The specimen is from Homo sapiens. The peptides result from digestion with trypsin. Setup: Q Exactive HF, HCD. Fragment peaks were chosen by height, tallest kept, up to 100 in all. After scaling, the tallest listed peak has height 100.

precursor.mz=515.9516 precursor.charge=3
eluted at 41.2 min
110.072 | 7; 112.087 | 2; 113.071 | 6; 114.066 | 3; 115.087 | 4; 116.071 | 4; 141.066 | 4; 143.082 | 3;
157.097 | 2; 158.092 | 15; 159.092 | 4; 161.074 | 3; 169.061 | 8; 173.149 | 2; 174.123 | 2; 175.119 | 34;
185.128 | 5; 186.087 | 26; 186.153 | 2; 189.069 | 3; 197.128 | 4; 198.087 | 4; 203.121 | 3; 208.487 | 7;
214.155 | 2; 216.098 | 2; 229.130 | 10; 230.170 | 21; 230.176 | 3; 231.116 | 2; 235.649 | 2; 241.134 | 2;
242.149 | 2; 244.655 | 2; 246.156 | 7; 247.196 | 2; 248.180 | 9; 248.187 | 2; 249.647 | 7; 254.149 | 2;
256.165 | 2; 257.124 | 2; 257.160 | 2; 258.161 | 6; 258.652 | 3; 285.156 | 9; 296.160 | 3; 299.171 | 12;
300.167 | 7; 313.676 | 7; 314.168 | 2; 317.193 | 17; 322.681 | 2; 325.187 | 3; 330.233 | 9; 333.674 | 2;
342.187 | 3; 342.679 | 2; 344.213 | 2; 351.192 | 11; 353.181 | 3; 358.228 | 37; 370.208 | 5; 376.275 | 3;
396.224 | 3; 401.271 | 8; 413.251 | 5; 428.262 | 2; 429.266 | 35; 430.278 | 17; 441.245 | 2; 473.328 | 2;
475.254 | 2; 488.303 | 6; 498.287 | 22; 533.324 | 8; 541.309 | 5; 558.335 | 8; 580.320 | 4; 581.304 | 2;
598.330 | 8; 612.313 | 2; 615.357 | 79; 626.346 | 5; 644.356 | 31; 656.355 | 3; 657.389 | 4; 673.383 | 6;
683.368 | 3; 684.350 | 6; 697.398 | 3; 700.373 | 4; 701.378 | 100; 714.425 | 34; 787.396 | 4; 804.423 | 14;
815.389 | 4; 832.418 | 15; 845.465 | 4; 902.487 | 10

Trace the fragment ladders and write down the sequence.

Taking the precursor at m/z 515.9516 with its charge of 3+, we get a neutral mass of 1544.833 Da.

Reading from the C-terminal end, the y series starts at water plus a proton (19.018):
y1 175.119: +156.101 = R
y2 246.156: +71.037 = A
y3 317.193: +71.037 = A
y4 430.278: +113.085 = L/I
y5 558.335: +128.057 = Q
y6 615.357: +57.022 = G
y7 714.425: +99.068 = V
y8 845.465: +131.040 = M
y9 902.487: +57.022 = G
The gap from the last y ion to the whole peptide (MH+) is 643.35, which corresponds to a gap, not read here

b ions read from the N-terminal end; the starting point is a proton (1.007):
b1 358.228: +357.221 = Q with the terminal +229.16
b2 429.266: +71.038 = A
b4 644.356: +215.090 = a gap (could be N + T, or Q + S, in either order)
b5 701.378: +57.022 = G
b6 832.418: +131.040 = M

Result: [TMT6plex]-QA<215.090>GMVGQLAAR, incomplete where a mass is shown. Leu and Ile weigh the same, so both are written L.

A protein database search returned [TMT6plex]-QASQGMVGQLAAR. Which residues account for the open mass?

215.090: SQ, 215.091 by calculation
Total: 1544.830 Da calculated, 1544.833 Da from the precursor.

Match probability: 99%
Ions assigned: immonium R-NH3 112.087, internal AA-CO 115.087, internal AA 143.082, internal VG 157.097, y1-NH3 158.092, internal GM-CO 161.074, y1 175.119, internal LA 185.128, internal QG 186.087, internal GM 189.069, internal SQ-H2O 198.087, internal MV-CO 203.121, internal QL-CO 214.155, internal SQ 216.098, y2-NH3 229.130, tag ion 230.170, internal MV 231.116, internal QL 242.149, y2 246.156, internal LAA 256.165, internal VGQ 285.156, internal GQL 299.171, y3-NH3 300.167, y3 317.193, a1 330.233, b1 358.228, internal GQLA 370.208, a2 401.271, y4-NH3 413.251, b2 429.266, y4 430.278, a3 488.303, b3-H2O 498.287, y5-NH3 541.309, y5 558.335, y6-NH3 598.330, y6 615.357, b4-H2O 626.346, b4 644.356, a5 673.383, b5-H2O 683.368, b5-NH3 684.350, y7-NH3 697.398, b5 701.378, y7 714.425, a6 804.423, b6-NH3 815.389, b6 832.418, y8 845.465, y9 902.487